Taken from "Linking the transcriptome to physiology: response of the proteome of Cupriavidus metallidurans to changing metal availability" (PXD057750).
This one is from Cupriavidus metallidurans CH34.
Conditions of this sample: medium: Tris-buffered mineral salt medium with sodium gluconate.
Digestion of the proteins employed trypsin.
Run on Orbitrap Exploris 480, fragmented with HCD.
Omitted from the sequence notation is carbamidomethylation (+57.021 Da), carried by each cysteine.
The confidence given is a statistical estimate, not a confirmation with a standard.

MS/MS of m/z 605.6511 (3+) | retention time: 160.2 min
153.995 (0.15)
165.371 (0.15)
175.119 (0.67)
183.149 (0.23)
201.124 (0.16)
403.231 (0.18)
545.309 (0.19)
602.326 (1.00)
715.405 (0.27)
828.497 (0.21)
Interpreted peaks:
175.119  y1
403.231  y3
545.309  y5
602.326  y6
715.405  y7
828.497  y8
Rank 1: AGNSGLNPFELLGAALDR, high
Modifications: none; Formula: C79H127N23O26; Calculated monoisotopic mass: 1813.9323 Da; Explained intensity: 78%; Bond coverage: 6 of 17; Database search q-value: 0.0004